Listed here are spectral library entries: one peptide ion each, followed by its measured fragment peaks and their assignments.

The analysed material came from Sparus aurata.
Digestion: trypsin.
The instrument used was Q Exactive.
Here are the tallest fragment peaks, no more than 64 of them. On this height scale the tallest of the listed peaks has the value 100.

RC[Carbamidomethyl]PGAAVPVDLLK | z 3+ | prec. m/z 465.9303
101.071 / 5
102.055 / 8
110.071 / 17
120.080 / 33
129.102 / 25 y1-H2O+
130.086 / 14 y1-NH3+
136.075 / 59
143.117 / 9
147.112 / 24 y1+
169.133 / 14
171.112 / 4
175.118 / 10
181.060 / 4
183.148 / 6
185.164 / 10
187.143 / 4 y3++
197.127 / 10
199.179 / 5
200.138 / 5
201.122 / 5
207.112 / 8
211.143 / 4
213.159 / 4
217.081 / 14
219.148 / 8
228.133 / 5
229.117 / 5
235.106 / 5
243.156 / 5
245.076 / 11
257.159 / 4
258.143 / 8
259.179 / 7
260.195 / 10 y2+
271.627 / 4 b5++
285.133 / 7
307.146 / 5 b6++
312.153 / 39 int(PVD)
317.138 / 4 b2+
327.201 / 6
342.716 / 25 y6++
373.217 / 6
373.279 / 7 y3+
397.242 / 13
398.216 / 5
425.237 / 30 int(PVDL)
471.211 / 11 b4+
485.306 / 9
488.305 / 11 y4+
504.258 / 5
510.326 / 6
514.253 / 7 a5+
515.291 / 5
538.321 / 8 int(PVDLL)
542.247 / 38 b5+
585.289 / 41 a6+
586.388 / 6
587.370 / 8 y5+
613.284 / 100 b6+
617.341 / 4
684.358 / 19 a7+
684.425 / 58 y6+
701.435 / 4
712.352 / 10 b7+
Chance of being right: 0.99

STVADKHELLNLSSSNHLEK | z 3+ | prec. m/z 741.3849
161.091 / 25 a2+
165.102 / 22
167.055 / 22
171.075 / 19 b2-H2O+
173.127 / 18
175.118 / 30
189.086 / 35 b2+
197.127 / 19
200.138 / 17
201.122 / 49
215.137 / 17
219.078 / 19
226.117 / 29
228.133 / 30
229.117 / 17
233.094 / 18
242.148 / 20
258.144 / 38 y2-H2O+
261.089 / 31
262.138 / 27
270.144 / 42 b3-H2O+
276.133 / 33
299.060 / 61
344.126 / 22
359.027 / 29
359.191 / 30 b4+
362.136 / 29
372.222 / 40
389.237 / 19 y3+
434.709 / 21 b8++
443.194 / 24
491.251 / 21 b9++
561.298 / 20
561.799 / 27
604.812 / 18 b11++
612.322 / 19 y11-H2O++
676.842 / 27
677.343 / 37
708.840 / 60
709.340 / 68
727.367 / 16 y6+
731.882 / 17
763.398 / 17
795.360 / 27
807.429 / 18
814.402 / 38 y7+
850.432 / 41
868.415 / 21 b8+
873.381 / 30
884.408 / 16 y8-NH3+
901.432 / 100 y8+
912.452 / 18
963.508 / 17
967.995 / 21 y17++
987.434 / 46
996.997 / 26
1014.516 / 46 y9+
1121.592 / 27
1122.594 / 55
1128.561 / 43 y10+
1205.608 / 16
1241.634 / 18 y11+
1384.565 / 23
1385.567 / 34
Chance of being right: 0.99